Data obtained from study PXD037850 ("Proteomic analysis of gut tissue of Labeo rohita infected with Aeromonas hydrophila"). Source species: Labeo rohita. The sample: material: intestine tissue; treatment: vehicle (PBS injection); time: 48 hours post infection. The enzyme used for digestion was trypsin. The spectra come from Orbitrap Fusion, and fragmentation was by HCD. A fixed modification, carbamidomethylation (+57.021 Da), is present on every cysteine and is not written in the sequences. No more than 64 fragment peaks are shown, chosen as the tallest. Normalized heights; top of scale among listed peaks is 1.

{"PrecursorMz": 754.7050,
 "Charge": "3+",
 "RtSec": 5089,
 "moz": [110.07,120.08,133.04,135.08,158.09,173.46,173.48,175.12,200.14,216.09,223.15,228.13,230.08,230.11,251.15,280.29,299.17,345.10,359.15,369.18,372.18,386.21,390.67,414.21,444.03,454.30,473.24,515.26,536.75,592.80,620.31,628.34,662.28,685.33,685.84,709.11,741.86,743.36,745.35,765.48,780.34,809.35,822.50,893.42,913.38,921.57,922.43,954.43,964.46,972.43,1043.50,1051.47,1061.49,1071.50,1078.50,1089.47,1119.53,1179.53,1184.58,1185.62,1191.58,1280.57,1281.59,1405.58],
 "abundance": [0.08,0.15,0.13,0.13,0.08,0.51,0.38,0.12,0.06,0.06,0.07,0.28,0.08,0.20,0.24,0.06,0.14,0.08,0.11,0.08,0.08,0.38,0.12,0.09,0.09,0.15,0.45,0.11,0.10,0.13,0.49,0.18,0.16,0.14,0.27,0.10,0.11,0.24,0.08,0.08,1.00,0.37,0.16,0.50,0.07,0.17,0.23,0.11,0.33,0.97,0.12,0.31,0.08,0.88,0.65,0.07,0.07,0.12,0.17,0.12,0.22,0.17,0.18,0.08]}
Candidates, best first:
#1 HLYTLDGGDVINALCFSPNR (confident)
Molecular formula: C99H152N28O31S | Calculated mass: 2261.0899 Da | Precursor mass error: +1.4 ppm | Share of listed intensity explained: 63% | Cleavages seen: 14 of 19 | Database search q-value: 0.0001 | Measured neutral mass: 2261.093 Da | Order taken from the database: H1-L2, T4-L5, G7-D9, P18-N19
Peak identities: [(780.34, "y6"), (972.43, "b9"), (1071.50, "b10"), (1078.50, "y9"), (893.42, "y7"), (620.31, "y5"), (473.24, "y4"), (386.21, "y3"), (964.46, "y8"), (251.15, "b2"), (743.36, "b6"), (1191.58, "y10"), (1281.59, "b12-17"), (628.34, "b5"), (1184.58, "b11"), (120.08, "imm(F)"), (299.17, "INA internal"), (685.33, "b13^2+"), (133.04, "imm(C(cam))"), (592.80, "b11^2+"), (390.67, "y6^2+"), (175.12, "y1"), (1043.50, "a10"), (954.43, "b9-18"), (414.21, "b3"), (345.10, "DGGD internal"), (110.07, "imm(H)"), (369.18, "y3-17"), (230.08, "DGG internal"), (158.09, "y1-17"), (223.15, "a2")]
Further peaks fit a co-eluting peptide: LNTQEIFDDWAR (2+), giving b2 228.13, y5 662.28, y6 809.35, y7 922.43, y8 1051.47, y9 1179.53, y10 1280.57